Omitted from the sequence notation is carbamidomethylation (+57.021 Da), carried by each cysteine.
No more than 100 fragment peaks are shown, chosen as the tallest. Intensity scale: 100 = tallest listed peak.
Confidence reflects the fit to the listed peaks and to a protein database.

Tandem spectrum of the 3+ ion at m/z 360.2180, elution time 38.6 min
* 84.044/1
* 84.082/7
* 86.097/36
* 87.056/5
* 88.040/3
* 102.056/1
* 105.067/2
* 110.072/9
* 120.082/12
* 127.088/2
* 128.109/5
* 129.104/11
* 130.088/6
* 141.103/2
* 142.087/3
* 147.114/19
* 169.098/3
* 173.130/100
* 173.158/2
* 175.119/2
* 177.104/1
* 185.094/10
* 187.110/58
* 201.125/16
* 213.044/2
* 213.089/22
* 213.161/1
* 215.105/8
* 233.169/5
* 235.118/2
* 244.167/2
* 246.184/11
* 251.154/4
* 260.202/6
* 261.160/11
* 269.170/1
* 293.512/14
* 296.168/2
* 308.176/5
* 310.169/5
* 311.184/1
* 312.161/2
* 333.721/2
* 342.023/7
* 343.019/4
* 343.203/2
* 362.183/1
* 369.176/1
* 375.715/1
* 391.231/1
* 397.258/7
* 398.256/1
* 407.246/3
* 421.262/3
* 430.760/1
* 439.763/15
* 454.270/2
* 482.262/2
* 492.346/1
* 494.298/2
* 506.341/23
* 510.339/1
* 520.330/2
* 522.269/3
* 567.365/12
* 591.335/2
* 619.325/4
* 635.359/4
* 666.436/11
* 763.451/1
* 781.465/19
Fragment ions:
173.130	a2
187.110	internal DV-CO
86.097	imm. L/I
213.089	internal PD
781.465	y7
147.114	y1
201.125	b2
439.763	y8²⁺
293.512	y8³⁺
567.365	y5
666.436	y6
129.104	y1-H2O
261.160	y7³⁺
185.094	internal PD-CO
110.072	imm. H
215.105	internal DV
397.258	y3
84.082	imm. K-NH3
130.088	y1-NH3
260.202	y2
308.176	internal GLH
251.154	internal LH
619.325	internal PDVGLH
88.040	imm. D
421.262	internal GLHL
407.246	internal VGLH
482.262	internal PDVGL
333.721	y6²⁺
510.339	y4
391.231	y7²⁺
430.760	y8-H2O²⁺
763.451	y7-H2O
Call: SIPDVGLHLK
Certainty: 99%
Modifications: none
Formula: C49H83N13O14
Precursor mass error: +12.9 ppm
Explained intensity: 76%
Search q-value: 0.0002
From protein: Neuroblast differentiation-associated protein AHNAK (AHNAK, Q09666)
Species: Homo sapiens
Specificity: one end was not made by the enzyme
Order taken from the database: S1-I2

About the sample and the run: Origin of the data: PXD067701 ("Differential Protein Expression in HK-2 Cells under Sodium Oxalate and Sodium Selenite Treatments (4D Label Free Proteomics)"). In terms of species, the sample is from Homo sapiens. Urea lysis, FASP trypsin digestion; nanoLC (EASY nLC 1200, 30 cm C18, 150 min gradient) on Q Exactive HF-X, data-dependent acquisition, HCD top 60. Protease for the digest: trypsin. Fragmentation by HCD.